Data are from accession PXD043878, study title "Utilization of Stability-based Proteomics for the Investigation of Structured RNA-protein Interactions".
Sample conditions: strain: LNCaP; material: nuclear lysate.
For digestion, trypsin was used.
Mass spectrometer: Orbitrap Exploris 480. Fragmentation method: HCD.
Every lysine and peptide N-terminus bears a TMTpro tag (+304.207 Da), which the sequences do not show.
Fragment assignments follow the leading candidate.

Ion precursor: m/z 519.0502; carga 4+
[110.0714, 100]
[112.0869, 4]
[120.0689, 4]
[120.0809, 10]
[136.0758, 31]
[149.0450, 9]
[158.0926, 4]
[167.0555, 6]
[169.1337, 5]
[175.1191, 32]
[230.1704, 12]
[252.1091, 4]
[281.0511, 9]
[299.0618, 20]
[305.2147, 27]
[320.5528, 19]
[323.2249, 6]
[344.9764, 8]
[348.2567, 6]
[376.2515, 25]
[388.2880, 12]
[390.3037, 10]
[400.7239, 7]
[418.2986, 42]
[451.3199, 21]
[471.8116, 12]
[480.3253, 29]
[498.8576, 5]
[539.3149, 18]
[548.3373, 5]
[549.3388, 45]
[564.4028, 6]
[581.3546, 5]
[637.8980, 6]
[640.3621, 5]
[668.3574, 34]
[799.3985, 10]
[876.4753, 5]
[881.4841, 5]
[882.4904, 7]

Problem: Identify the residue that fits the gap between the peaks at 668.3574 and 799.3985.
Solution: Gap 131.0411: methionine (M), residue mass 131.0405.

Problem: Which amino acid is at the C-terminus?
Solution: That is arginine (R).

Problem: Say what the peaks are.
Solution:
175.1191: y1
480.3253: y5 2+
320.5528: y5 3+
581.3546: y7 2+
637.8980: y8 2+
376.2515: b1
539.3149: b2
668.3574: b3
799.3985: b4
158.0926: y1-NH3
471.8116: y5-NH3 2+
348.2567: a1
640.3621: a3
112.0869: R-NH3 immonium
136.0758: Y immonium
305.2147: cleaved tag

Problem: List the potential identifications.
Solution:
* AYEMLSDPVKRR: 99%